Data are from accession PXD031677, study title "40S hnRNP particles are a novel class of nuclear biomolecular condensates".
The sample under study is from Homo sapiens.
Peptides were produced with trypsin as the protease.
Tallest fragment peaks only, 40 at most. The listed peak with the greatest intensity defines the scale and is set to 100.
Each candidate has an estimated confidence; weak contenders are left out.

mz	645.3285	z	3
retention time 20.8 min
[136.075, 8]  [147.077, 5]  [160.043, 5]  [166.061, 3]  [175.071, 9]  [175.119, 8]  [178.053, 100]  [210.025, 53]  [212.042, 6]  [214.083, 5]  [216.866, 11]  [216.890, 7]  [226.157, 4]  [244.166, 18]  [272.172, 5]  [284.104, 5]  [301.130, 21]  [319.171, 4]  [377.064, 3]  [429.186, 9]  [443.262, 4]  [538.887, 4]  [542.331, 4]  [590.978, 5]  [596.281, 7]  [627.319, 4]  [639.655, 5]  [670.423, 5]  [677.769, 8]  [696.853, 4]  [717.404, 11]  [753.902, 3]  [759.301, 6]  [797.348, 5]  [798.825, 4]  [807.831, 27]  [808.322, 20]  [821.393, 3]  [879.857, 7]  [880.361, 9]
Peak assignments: 244.166 -> y2+ +PK, 443.262 -> y4+ +AQ, 542.331 -> y5+ +V, 670.423 -> y6+ +K, 696.853 -> y13++, 590.978 -> y16+++ +HQI, 301.130 -> b2+ +YH, 429.186 -> b3+ +Q, 226.157 -> y2-H2O+, 639.655 -> prec-NH3+++, 136.075 -> imm. Y
First choice: YHQIGSGKC[+47.9847]EIKVAQPK
Chance of being right: 35%
Lower-ranked matches: something unlisted - 65%